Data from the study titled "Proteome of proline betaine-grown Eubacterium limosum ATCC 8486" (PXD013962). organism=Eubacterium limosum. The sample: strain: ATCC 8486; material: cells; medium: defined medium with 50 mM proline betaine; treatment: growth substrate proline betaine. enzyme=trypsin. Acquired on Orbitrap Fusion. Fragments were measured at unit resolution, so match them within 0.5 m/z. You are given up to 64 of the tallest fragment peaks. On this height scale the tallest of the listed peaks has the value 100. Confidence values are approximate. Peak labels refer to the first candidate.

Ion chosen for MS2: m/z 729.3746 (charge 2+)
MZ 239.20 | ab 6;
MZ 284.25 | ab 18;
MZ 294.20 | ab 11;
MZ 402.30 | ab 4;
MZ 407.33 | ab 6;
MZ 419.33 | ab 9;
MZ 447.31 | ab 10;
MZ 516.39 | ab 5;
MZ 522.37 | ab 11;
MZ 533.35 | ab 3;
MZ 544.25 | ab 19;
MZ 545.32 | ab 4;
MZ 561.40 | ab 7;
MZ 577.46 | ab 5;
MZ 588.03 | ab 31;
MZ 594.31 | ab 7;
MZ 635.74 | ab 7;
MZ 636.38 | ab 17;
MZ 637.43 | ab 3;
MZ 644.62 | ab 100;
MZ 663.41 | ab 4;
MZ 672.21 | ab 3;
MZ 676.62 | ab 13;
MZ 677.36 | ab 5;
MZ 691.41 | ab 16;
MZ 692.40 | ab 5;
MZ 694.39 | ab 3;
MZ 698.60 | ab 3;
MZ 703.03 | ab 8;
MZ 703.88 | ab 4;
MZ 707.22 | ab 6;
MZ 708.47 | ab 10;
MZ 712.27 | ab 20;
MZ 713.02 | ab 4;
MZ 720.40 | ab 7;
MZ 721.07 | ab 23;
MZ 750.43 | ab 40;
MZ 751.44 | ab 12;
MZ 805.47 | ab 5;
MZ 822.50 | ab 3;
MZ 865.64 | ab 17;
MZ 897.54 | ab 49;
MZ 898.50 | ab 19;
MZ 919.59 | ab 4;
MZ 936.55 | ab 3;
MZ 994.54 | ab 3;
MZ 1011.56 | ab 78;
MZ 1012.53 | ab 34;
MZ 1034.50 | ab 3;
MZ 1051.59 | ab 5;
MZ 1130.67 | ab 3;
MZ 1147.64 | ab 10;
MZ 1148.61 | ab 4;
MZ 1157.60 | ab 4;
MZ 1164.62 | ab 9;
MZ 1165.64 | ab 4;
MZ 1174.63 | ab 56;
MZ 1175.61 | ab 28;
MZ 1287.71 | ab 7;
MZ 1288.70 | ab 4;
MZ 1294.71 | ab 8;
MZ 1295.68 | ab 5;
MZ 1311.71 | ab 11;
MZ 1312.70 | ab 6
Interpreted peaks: 284.25: b3 | 294.20: y2 | 407.33: y3 | 419.33: a4 | 447.31: b4 | 522.37: y4 | 533.35: a5 | 544.25: b5-NH3 | 545.32: b5-NH3 isotope | 561.40: b5 | 588.03: y9++ | 636.38: y5 | 637.43: y5 isotope | 644.62: y10++ | 691.41: b6-NH3 | 692.40: b6-NH3 isotope | 708.47: b6 | 720.40: parent-H2O++ | 750.43: y6 | 751.44: y6 isotope | 805.47: b7-NH3 | 822.50: b7 | 897.54: y7 | 898.50: y7 isotope | 919.59: b8-NH3 | 936.55: b8 | 994.54: y8-NH3 | 1011.56: y8 | 1012.53: y8 isotope | 1034.50: b9-NH3 | 1051.59: b9 | 1147.64: b10-NH3 | 1148.61: b10-NH3 isotope | 1157.60: y9-NH3 | 1164.62: b10 | 1165.64: b10 isotope | 1174.63: y9 | 1175.61: y9 isotope | 1287.71: y10 | 1288.70: y10 isotope | 1294.71: b11-NH3 | 1295.68: b11-NH3 isotope | 1311.71: b11 | 1312.70: b11 isotope
Candidate: GILYNFNNDLFK
Confidence: 99%
Calculated monoisotopic mass: 1456.7351 Da; Mass error: -0.3 ppm; Share of listed intensity explained: 82%; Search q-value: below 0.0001; Measured neutral mass: 1456.735 Da